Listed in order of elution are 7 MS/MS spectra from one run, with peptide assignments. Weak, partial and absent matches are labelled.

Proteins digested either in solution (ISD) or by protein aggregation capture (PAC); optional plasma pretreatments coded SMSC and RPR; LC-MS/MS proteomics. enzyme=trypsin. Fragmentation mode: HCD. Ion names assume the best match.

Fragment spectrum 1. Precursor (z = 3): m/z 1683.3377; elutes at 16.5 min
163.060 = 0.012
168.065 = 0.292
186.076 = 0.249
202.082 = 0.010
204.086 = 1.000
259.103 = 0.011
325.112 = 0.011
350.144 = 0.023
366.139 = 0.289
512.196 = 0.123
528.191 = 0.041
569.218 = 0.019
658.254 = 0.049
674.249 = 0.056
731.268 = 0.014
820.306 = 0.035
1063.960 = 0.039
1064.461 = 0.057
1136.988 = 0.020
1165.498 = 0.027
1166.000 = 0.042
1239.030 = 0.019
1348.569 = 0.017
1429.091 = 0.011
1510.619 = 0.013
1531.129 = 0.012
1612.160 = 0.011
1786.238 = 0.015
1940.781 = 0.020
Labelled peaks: no ion series assigned
Suggested sequence: unassigned

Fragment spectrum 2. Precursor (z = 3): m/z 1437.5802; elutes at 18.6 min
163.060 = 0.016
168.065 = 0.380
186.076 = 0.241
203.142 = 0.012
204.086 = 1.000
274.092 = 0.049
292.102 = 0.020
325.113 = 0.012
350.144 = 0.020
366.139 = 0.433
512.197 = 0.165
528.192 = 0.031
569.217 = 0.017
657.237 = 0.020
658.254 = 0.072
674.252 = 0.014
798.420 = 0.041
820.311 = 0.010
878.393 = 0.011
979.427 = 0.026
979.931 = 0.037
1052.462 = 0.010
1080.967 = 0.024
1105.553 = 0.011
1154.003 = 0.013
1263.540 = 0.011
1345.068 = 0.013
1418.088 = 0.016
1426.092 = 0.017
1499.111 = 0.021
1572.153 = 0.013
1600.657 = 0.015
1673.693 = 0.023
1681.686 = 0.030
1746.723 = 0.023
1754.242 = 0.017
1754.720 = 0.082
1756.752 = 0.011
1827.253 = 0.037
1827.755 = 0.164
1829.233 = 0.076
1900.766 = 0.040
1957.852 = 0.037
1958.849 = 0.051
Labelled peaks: no ion series assigned
Suggested sequence: no peptide assigned

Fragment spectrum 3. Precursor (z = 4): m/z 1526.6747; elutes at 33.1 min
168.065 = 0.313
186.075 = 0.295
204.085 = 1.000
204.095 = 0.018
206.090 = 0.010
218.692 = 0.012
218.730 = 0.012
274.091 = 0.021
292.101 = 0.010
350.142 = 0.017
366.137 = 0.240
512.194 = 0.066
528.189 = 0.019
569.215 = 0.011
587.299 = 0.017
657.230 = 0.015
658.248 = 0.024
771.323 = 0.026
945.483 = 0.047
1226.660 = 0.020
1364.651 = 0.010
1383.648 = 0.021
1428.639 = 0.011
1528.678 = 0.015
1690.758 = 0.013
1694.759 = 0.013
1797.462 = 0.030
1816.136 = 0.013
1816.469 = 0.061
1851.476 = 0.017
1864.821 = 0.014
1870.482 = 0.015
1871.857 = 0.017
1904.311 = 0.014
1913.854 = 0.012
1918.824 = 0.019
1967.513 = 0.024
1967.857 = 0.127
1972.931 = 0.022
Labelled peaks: no ion series assigned
Suggested sequence: unassigned

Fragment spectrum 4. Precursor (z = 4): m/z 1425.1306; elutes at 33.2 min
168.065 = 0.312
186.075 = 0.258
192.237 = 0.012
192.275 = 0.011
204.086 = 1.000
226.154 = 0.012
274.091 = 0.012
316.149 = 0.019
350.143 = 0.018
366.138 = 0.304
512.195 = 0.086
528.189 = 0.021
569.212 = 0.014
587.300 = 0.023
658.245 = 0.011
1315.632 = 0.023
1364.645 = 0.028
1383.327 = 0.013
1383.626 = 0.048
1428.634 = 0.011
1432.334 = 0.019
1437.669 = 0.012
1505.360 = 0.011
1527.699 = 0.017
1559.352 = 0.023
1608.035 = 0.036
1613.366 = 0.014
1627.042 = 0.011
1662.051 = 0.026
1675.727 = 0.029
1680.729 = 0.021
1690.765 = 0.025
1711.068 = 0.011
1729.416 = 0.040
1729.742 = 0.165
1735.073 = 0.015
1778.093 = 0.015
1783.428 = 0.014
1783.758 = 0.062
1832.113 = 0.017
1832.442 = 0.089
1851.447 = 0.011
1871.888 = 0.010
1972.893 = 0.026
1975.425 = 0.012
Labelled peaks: no ion series assigned
Suggested sequence: none found

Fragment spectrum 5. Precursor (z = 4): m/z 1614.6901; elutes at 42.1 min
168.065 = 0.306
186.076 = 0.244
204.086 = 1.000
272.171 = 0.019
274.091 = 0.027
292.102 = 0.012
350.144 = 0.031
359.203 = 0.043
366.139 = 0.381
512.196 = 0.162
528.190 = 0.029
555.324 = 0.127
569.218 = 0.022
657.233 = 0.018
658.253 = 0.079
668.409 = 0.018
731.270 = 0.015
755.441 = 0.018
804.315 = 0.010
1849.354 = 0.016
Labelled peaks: no ion series assigned
Suggested sequence: none found

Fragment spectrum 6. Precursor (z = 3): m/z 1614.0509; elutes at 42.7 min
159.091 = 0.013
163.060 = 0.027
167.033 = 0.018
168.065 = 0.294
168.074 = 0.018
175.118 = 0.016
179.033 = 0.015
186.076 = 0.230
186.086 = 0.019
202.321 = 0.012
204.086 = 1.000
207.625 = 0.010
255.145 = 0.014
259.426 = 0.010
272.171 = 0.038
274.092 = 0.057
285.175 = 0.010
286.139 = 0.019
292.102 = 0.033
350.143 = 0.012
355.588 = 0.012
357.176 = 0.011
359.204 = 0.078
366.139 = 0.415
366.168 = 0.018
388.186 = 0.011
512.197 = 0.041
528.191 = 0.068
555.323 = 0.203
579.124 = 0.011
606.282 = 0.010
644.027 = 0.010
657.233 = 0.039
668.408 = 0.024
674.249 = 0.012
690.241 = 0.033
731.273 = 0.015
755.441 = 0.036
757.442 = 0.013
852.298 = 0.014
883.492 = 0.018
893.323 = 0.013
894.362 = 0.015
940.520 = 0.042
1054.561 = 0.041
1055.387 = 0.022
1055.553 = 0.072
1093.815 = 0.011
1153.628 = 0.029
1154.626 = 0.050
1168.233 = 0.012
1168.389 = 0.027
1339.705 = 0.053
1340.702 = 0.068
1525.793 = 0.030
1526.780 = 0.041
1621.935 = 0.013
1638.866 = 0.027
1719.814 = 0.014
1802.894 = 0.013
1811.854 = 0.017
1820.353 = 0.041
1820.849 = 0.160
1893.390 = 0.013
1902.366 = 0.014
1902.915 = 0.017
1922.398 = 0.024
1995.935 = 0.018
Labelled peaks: 175.118 [y1+], 272.171 [y2+], 359.204 [y3+], 555.323 [y5+], 668.408 [y6+], 755.441 [y7+], 883.492 [y8+], 940.520 [y9+], 1054.561 [y10+], 1153.628 [y11+], 1339.705 [y12+], 1525.793 [y13+], 1638.866 [y14+], 286.139 [b3+], 357.176 [b4+], 894.362 [b8+], 255.145 [y2-NH3+], 168.065 [HexNAc-2H2O], 186.076 [HexNAc-H2O], 204.086 [HexNAc], 366.139 [HexHexNAc], 512.197 [HexHexNAcFuc], 528.191 [Hex2HexNAc], 1820.353 [Y1++], 1893.390 [Y1+Fuc++], 186.086 [GQ internal], 366.168 [TTY internal], 159.091 [Imm-W], 1340.702 [y12+ isotope], 1820.849 [Y1++ isotope]
Suggested sequence: DAVAFTC(cam)EPEAQNTTYLWWVNGQSLPVSPR, glycosylated (about 1404 Da of glycan, composition uncertain)
How sure: fairly confident

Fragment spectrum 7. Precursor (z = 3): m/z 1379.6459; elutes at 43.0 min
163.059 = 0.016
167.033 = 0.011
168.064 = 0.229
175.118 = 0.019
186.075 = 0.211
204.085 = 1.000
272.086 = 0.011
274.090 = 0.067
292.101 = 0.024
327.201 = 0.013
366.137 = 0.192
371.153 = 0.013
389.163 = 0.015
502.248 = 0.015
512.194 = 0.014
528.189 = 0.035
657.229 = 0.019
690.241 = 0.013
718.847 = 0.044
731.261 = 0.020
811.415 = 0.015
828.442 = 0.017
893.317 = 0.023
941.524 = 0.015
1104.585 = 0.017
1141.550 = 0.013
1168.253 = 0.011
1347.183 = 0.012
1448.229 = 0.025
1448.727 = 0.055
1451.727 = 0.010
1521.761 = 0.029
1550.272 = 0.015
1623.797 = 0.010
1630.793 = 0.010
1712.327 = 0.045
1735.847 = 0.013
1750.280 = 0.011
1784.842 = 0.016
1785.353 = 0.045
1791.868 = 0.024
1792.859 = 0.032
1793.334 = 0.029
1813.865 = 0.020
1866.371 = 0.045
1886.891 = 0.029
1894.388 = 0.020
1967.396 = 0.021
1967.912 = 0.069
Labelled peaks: 175.118 [y1+], 389.163 [b4+], 502.248 [b5+], 828.442 [b8+], 941.524 [b9+], 1104.585 [b10+], 272.086 [b3-H2O+], 371.153 [b4-H2O+], 811.415 [b8-NH3+], 168.064 [HexNAc-2H2O], 186.075 [HexNAc-H2O], 204.085 [HexNAc], 366.137 [HexHexNAc], 512.194 [HexHexNAcFuc], 528.189 [Hex2HexNAc], 1141.550 [Y4+++], 1448.229 [Y1++], 1630.793 [Y3++], 327.201 [LNV internal], 1448.727 [Y1++ isotope]
Suggested sequence: SDSVILNVLYGPDAPTISPLNTSYR plus an N-glycan near 1445 Da; its composition is open
How sure: fairly confident